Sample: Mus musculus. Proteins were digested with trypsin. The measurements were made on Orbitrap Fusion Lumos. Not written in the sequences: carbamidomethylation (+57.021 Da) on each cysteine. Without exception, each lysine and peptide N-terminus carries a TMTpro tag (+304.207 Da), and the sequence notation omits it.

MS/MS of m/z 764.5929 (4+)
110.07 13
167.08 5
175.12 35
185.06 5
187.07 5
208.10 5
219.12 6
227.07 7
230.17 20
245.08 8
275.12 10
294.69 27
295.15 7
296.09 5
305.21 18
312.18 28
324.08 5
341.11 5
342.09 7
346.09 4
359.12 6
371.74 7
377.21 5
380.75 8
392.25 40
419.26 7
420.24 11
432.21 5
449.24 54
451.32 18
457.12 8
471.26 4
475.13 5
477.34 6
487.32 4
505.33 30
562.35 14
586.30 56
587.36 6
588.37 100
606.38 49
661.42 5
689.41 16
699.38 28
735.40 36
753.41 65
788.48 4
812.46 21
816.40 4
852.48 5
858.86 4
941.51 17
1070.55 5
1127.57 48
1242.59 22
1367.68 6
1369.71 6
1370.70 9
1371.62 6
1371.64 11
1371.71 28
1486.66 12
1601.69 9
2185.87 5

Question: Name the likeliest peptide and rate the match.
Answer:
1. SLTM(ox)VEDNEDDDEDGEELLHHHR, 0.99

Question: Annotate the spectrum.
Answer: 110.07: H immonium, 175.12: y1, 187.07: int. GE, 227.07: int. ED-H2O, 245.08: int. ED, 275.12: int. HH, 295.15: y2-NH3, 305.21: tag ion, 312.18: y2, 341.11: int. EDN-H2O, 346.09: int. DDD, 359.12: int. EDN, 392.25: b1, 432.21: y3-NH3, 449.24: y3, 471.26: y7 2+, 475.13: int. EDDD, 477.34: a2, 487.32: b2-H2O, 505.33: b2, 586.30: y4, 588.37: b3-H2O, 606.38: b3, 689.41: b4-CH4SO, 699.38: y5, 735.40: b4-H2O, 753.41: b4, 788.48: b5-CH4SO, 812.46: y6, 852.48: b5, 858.86: y14 2+, 941.51: y7, 1070.55: y8, 1127.57: y9, 1242.59: y10, 1371.64: y11, 1486.66: y12, 1601.69: y13, 2185.87: y18-H2O